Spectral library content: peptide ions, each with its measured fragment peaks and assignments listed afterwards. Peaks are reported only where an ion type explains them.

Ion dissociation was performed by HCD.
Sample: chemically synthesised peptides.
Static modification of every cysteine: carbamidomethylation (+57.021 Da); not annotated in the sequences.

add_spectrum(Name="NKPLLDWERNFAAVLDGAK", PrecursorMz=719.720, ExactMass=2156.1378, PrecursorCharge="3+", Mz=[120.0802,129.1022,147.1124,211.1433,225.1341,226.1182,243.1447,275.1707,390.2001,503.2846,639.0084,681.7039,707.3704,713.7200,714.0452,738.8816,796.3932,852.9401,909.4771,942.0024,949.0045,949.5024,958.0082], height=[11,158,17,10,34,168,96,54,14,18,50,28,11,14,62,59,27,35,29,11,21,32,1000], label=["F immonium","y1-H2O","y1","int. PL","b2-H2O","b2-NH3","b2","y3","y4","y5","y17+++","y18+++","b11++","p-H2O+++","p-NH3+++","y13++","y14++","y15++","y16++","b16++","y17-H2O++","y17-NH3++","y17++"])
Confidence in the match: 0.99

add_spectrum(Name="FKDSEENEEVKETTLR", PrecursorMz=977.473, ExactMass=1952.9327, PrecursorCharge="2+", Mz=[391.1969,490.2977,619.3414,736.3171,747.4379,782.3773,839.8912,846.5034,968.4691,968.9617,975.5462,1108.4424,1201.6035,1207.5177,1218.6345,1335.6115,1347.6741,1563.7463,1678.7715], height=[101,207,133,127,197,329,470,99,668,1000,182,109,77,190,107,86,193,80,135], label=["b3","y4","y5","b6","y6","y13++","y14++","y7","p-H2O++","p-NH3++","y8","b9","y10-NH3","b10","y10","b11","y11","y13","y14"])
Confidence in the match: 0.99